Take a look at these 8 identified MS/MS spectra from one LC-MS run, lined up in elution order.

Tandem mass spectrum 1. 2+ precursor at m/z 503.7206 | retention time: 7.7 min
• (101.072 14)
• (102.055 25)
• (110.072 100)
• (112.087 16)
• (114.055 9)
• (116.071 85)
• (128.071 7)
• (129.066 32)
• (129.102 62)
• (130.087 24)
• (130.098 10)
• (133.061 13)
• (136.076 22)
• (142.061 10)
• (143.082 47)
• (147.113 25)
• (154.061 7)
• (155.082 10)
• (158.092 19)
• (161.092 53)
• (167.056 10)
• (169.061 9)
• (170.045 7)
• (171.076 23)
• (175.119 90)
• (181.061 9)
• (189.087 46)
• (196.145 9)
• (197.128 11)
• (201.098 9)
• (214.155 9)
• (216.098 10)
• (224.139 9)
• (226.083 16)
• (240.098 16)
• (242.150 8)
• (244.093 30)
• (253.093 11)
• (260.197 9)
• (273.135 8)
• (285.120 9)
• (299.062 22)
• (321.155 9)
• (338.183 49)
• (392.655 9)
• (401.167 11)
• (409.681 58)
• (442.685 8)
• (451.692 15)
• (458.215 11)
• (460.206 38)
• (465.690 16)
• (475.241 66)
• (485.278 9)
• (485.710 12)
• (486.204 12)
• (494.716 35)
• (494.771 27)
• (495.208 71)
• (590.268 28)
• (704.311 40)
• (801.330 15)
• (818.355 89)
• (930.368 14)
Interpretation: STNNDHYR (confident, 99%)
Fragment matches: y1 at 175.119 | y2 at 338.183 | y3 at 475.241 | y4 at 590.268 | y5 at 704.311 | y6 at 818.355 | y6++ at 409.681 | y7++ at 460.206 | b2 at 189.087 | y1-NH3 at 158.092 | y2-NH3 at 321.155 | y3-NH3 at 458.215 | y6-NH3 at 801.330 | y6-NH3++ at 401.167 | y7-NH3++ at 451.692 | b2-H2O at 171.076 | b3-H2O at 285.120 | a2 at 161.092 | prec-H2O++ at 494.716 | prec-NH3++ at 495.208 | int(TN) at 216.098 | int(DH) at 253.093 | imm. H at 110.072 | imm. R-NH3 at 112.087 | imm. Y at 136.076

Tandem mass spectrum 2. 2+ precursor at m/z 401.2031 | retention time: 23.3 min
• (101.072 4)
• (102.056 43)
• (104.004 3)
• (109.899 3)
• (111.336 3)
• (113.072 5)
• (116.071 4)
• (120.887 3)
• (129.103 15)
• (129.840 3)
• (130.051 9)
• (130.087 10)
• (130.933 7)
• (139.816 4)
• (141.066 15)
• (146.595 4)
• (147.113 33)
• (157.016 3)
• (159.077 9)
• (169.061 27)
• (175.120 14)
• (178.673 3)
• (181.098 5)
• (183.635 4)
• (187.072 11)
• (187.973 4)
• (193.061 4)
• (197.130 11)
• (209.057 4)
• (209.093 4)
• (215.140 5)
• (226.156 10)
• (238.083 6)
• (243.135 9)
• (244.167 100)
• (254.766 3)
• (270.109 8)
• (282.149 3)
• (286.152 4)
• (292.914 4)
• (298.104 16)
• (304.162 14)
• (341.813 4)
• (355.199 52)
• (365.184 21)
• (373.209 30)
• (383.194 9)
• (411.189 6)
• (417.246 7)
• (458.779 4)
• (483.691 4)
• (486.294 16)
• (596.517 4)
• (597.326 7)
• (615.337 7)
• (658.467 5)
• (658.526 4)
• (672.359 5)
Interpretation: EGELEPK (confident, 99%)
Fragment matches: y1 at 147.113 | y2 at 244.167 | y3 at 373.209 | y4 at 486.294 | y5 at 615.337 | y6 at 672.359 | b2 at 187.072 | y1-H2O at 129.103 | y1-NH3 at 130.087 | y2-H2O at 226.156 | y3-H2O at 355.199 | y5-H2O at 597.326 | b2-H2O at 169.061 | b3-H2O at 298.104 | b4-H2O at 411.189 | a1 at 102.056 | a2 at 159.077 | int(EL-CO) at 215.140 | int(EL) at 243.135

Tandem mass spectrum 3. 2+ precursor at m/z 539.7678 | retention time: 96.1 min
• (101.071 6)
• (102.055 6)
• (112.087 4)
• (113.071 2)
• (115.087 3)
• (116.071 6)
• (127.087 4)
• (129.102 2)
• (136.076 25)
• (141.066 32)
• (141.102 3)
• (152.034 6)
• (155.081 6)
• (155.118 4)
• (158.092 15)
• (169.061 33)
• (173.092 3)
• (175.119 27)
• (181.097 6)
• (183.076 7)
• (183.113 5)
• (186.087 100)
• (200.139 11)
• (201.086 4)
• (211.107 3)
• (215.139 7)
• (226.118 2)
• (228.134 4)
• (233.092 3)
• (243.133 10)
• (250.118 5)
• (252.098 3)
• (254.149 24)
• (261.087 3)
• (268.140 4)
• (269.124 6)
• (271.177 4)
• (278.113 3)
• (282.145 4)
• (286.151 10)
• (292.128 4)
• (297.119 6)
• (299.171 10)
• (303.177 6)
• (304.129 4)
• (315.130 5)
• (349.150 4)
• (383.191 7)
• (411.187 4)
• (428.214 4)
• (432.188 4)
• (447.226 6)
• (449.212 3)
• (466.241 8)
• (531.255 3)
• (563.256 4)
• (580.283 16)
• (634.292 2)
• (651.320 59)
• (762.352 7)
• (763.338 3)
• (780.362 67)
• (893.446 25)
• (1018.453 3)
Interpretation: ANIEANYQR (confident, 99%)
Fragment matches: y1 at 175.119 | y2 at 303.177 | y3 at 466.241 | y4 at 580.283 | y5 at 651.320 | y6 at 780.362 | y7 at 893.446 | y7++ at 447.226 | b2 at 186.087 | b3 at 299.171 | b4 at 428.214 | y2-NH3 at 286.151 | y3-NH3 at 449.212 | y4-NH3 at 563.256 | y5-NH3 at 634.292 | y6-H2O at 762.352 | y6-NH3 at 763.338 | b2-NH3 at 169.061 | b3-NH3 at 282.145 | b4-NH3 at 411.187 | a2 at 158.092 | a3 at 271.177 | prec-NH3++ at 531.255 | int(EA-CO) at 173.092 | int(EA-H2O) at 183.076 | int(NI-CO) at 200.139 | int(EA) at 201.086 | int(IE-CO) at 215.139 | int(NI) at 228.134 | int(IE) at 243.133 | int(NY-CO) at 250.118 | int(NY) at 278.113 | int(YQ) at 292.128 | int(EAN-H2O) at 297.119 | int(EAN) at 315.130 | int(ANY) at 349.150 | imm. Q at 101.071 | imm. E at 102.055 | imm. R-NH3 at 112.087 | imm. Y at 136.076

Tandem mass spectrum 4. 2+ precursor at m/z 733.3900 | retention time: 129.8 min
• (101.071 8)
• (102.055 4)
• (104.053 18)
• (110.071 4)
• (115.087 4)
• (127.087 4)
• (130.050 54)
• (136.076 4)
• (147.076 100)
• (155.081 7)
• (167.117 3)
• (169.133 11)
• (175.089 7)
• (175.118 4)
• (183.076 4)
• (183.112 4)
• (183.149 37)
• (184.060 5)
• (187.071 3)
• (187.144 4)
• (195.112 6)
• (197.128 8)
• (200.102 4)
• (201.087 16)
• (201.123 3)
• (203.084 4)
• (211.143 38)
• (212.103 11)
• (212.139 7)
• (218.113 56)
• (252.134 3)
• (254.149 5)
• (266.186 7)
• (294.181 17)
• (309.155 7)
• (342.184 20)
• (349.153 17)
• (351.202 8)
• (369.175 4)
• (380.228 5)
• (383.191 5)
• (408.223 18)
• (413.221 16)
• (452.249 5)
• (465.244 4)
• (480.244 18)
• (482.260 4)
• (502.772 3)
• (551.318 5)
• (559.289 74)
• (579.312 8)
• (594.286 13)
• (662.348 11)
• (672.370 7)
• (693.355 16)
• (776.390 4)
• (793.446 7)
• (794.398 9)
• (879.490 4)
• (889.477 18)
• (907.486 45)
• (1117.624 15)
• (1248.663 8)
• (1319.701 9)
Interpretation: GGPPVGEVTLPIMAQ (confident, 99%)
Fragment matches: y1 at 147.076 | y2 at 218.113 | y3 at 349.153 | y5 at 559.289 | y6 at 672.370 | b3 at 212.103 | b4 at 309.155 | b5 at 408.223 | b6 at 465.244 | b7 at 594.286 | b8 at 693.355 | b9 at 794.398 | b10 at 907.486 | b12 at 1117.624 | b13 at 1248.663 | b14 at 1319.701 | y1-NH3 at 130.050 | y2-H2O at 200.102 | y2-NH3 at 201.087 | b9-H2O at 776.390 | b10-H2O at 889.477 | a5 at 380.228 | a10 at 879.490 | int(GP-CO) at 127.087 | int(GP) at 155.081 | int(PP-CO) at 167.117 | int(PV-CO) at 169.133 | int(MA-CO) at 175.089 | int(VT-H2O) at 183.112 | int(LP-CO) at 183.149 | int(GE) at 187.071 | int(PP) at 195.112 | int(PV) at 197.128 | int(VT) at 201.123 | int(MA) at 203.084 | int(LP) at 211.143 | int(GPP) at 252.134 | int(PVG) at 254.149 | int(PPV) at 294.181 | int(PIM) at 342.184 | int(GPPV) at 351.202 | int(PVGE) at 383.191 | int(PIMA) at 413.221 | int(PPVGE) at 480.244 | int(PVGEV) at 482.260 | int(PPVGEV) at 579.312 | imm. Q at 101.071 | imm. E at 102.055 | imm. M at 104.053

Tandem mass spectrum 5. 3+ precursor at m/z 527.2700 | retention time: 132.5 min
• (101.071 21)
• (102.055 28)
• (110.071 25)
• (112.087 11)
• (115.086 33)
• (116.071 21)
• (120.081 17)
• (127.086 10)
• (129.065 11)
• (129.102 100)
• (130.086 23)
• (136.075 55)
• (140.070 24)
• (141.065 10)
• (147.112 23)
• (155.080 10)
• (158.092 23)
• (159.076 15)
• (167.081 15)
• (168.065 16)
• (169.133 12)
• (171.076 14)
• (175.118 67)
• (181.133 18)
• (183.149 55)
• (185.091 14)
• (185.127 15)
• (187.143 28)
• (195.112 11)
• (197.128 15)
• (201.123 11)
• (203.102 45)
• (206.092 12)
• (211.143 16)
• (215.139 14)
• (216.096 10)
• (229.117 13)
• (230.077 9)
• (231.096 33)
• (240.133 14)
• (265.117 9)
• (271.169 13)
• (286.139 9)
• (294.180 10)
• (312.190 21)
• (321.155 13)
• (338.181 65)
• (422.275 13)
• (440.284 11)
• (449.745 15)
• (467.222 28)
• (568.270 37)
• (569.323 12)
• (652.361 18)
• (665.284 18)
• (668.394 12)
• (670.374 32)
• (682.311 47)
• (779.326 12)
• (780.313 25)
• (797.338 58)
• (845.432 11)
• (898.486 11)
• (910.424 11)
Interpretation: TEKPITLDNTEYR (confident, 99%)
Fragment matches: y1 at 175.118 | y2 at 338.181 | y3 at 467.222 | y4 at 568.270 | y5 at 682.311 | y6 at 797.338 | y7 at 910.424 | b2 at 231.096 | b5 at 569.323 | b6 at 670.374 | b8 at 898.486 | b8++ at 449.745 | y1-NH3 at 158.092 | y2-NH3 at 321.155 | y5-NH3 at 665.284 | y6-H2O at 779.326 | y6-NH3 at 780.313 | b6-H2O at 652.361 | a2 at 203.102 | int(PI-CO) at 183.149 | int(IT-CO) at 187.143 | int(IT-H2O) at 197.128 | int(LD-CO) at 201.123 | int(PI) at 211.143 | int(IT) at 215.139 | int(NT) at 216.096 | int(LD) at 229.117 | int(DN) at 230.077 | int(PIT-H2O) at 294.180 | int(PIT) at 312.190 | int(KPIT) at 440.284 | imm. E at 102.055 | imm. R-NH3 at 112.087 | imm. Y at 136.075

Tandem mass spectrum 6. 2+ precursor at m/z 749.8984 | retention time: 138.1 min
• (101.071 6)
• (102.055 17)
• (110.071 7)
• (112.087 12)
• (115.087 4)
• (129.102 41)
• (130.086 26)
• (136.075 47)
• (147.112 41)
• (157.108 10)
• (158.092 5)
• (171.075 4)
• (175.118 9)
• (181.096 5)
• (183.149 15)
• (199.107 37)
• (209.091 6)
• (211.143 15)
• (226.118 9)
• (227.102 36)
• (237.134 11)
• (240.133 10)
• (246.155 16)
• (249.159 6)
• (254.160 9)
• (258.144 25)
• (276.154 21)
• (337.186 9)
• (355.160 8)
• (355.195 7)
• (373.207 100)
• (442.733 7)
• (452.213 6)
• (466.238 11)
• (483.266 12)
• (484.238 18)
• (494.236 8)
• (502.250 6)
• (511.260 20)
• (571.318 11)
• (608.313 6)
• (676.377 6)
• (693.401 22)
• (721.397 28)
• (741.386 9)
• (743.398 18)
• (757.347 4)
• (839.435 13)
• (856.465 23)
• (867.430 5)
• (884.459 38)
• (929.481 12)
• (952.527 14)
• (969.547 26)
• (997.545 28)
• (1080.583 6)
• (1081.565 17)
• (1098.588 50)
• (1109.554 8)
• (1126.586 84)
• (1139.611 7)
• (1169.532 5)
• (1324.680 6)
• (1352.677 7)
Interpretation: RPQEPIYLEPEK (confident, 99%)
Fragment matches: y1 at 147.112 | y2 at 276.154 | y3 at 373.207 | y4 at 502.250 | b2 at 254.160 | b4 at 511.260 | b5 at 608.313 | b6 at 721.397 | b7 at 884.459 | b7++ at 442.733 | b8 at 997.545 | b9 at 1126.586 | b11 at 1352.677 | y1-H2O at 129.102 | y1-NH3 at 130.086 | y2-H2O at 258.144 | y3-H2O at 355.195 | y4-H2O at 484.238 | y11-H2O at 1324.680 | b2-NH3 at 237.134 | b4-NH3 at 494.236 | b7-NH3 at 867.430 | b9-NH3 at 1109.554 | a4 at 483.266 | a6 at 693.401 | a7 at 856.465 | a8 at 969.547 | a9 at 1098.588 | prec-NH3++ at 741.386 | int(PI-CO) at 183.149 | int(EP-CO) at 199.107 | int(EP-H2O) at 209.091 | int(PI) at 211.143 | int(PQ) at 226.118 | int(EP) at 227.102 | int(PQE) at 355.160 | int(PQEP) at 452.213 | imm. Q at 101.071 | imm. E at 102.055 | imm. R-NH3 at 112.087 | imm. Y at 136.075

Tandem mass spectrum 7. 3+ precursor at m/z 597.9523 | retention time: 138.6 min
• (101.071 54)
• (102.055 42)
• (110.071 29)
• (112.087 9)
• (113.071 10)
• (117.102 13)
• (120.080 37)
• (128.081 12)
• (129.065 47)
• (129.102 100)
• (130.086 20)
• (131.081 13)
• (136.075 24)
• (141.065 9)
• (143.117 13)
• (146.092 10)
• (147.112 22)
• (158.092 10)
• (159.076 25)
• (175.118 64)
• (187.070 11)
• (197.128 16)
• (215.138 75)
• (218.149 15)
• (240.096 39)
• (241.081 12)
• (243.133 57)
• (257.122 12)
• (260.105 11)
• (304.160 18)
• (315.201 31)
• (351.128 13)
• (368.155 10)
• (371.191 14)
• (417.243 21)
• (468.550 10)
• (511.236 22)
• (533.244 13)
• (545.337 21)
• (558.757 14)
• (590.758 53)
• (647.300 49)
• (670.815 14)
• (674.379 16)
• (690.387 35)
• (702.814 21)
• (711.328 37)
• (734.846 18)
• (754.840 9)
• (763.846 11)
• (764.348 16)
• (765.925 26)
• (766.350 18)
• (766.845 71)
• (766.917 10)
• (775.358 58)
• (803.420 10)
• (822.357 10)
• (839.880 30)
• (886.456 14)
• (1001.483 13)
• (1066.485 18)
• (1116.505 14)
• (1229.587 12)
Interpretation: IEQQLDDM[Oxidation]EEKLER (confident, 99%)
Fragment matches: y1 at 175.118 | y2 at 304.160 | y3 at 417.243 | y4 at 545.337 | y5 at 674.379 | y6 at 803.420 | y8++ at 533.244 | y9++ at 590.758 | y10++ at 647.300 | y11++ at 711.328 | y12++ at 775.358 | y13++ at 839.880 | b2 at 243.133 | b3 at 371.191 | y1-NH3 at 158.092 | y7-CH4SO at 886.456 | y8-CH4SO at 1001.483 | y9-CH4SO at 1116.505 | y9-CH4SO++ at 558.757 | y10-CH4SO at 1229.587 | y11-NH3++ at 702.814 | y12-H2O++ at 766.350 | y12-NH3++ at 766.845 | a2 at 215.138 | int(QQ) at 257.122 | imm. Q at 101.071 | imm. E at 102.055 | imm. R-NH3 at 112.087

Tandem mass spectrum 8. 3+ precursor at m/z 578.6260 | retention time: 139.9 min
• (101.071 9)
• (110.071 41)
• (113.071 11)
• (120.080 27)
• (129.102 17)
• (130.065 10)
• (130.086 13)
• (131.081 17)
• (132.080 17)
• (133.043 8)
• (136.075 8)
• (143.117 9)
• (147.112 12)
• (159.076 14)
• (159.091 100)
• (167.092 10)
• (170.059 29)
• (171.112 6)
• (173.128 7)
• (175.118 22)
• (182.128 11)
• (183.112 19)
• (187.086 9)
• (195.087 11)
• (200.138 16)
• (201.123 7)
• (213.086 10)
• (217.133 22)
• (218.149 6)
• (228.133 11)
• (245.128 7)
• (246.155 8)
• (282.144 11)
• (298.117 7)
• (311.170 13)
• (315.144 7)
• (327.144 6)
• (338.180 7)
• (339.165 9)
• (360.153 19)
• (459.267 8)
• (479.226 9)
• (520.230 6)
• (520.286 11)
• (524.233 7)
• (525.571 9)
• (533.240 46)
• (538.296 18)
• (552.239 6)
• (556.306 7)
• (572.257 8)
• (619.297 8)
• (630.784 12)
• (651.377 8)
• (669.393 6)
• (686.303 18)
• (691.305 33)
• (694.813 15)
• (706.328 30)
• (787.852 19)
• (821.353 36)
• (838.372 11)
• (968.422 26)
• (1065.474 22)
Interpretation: QVAGISLPFDSC[Carbamidomethyl]NVAR (confident, 99%)
Fragment matches: y1 at 175.118 | y2 at 246.155 | y4 at 459.267 | y5 at 619.297 | y6 at 706.328 | y7 at 821.353 | y8 at 968.422 | y9 at 1065.474 | y9++ at 533.240 | b2 at 228.133 | b6 at 556.306 | b7 at 669.393 | y9-H2O++ at 524.233 | b3-NH3 at 282.144 | b4-H2O at 338.180 | b4-NH3 at 339.165 | b6-H2O at 538.296 | b7-H2O at 651.377 | a1 at 101.071 | a2 at 200.138 | int(PFD) at 360.153 | imm. F at 120.080 | imm. C(cam) at 133.043

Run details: The specimen is from Brugia malayi. Sample conditions: material: whole worms; time: adult male; treatment: PNGase F deglycosylation in 18O water; extract: total tryptic peptides (no enrichment). Protease used: trypsin. Acquired on Q Exactive.